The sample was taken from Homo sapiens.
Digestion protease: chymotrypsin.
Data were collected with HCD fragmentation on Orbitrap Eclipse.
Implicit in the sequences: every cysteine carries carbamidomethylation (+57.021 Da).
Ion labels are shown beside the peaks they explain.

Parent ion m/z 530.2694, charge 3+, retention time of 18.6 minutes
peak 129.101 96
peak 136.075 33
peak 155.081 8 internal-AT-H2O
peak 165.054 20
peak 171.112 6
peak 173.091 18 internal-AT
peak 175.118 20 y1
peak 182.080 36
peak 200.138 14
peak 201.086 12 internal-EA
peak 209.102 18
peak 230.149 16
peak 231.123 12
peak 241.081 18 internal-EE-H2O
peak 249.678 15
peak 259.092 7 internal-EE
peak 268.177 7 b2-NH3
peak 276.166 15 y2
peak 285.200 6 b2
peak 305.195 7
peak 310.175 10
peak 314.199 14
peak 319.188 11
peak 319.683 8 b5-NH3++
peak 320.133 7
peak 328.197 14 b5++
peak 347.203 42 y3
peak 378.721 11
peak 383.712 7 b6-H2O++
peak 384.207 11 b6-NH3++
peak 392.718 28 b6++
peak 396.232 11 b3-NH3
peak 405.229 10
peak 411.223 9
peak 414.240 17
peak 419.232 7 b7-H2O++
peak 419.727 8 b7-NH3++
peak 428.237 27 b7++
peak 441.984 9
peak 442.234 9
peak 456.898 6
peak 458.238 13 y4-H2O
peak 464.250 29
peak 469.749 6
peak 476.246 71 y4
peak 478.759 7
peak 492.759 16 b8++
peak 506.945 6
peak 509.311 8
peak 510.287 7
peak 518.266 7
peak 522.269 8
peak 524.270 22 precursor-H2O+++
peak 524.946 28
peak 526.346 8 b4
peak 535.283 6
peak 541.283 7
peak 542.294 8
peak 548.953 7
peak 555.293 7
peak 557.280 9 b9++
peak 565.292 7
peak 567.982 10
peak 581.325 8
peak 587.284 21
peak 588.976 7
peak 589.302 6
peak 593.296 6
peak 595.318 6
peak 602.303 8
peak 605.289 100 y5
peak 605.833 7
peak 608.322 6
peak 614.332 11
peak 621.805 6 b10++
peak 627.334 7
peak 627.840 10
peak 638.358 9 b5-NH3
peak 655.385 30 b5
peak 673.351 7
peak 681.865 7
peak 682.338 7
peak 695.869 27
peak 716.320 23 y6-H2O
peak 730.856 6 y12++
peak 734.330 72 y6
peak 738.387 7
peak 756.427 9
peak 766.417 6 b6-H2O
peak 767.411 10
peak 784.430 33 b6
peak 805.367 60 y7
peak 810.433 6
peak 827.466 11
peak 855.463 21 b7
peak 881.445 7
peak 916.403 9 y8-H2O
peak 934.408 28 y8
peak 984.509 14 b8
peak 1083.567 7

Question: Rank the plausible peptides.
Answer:
#1 KRQLEEAEEEATR: almost certain

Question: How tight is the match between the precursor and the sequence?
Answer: The deviation from the calculated m/z of 530.2690 is +0.7 ppm.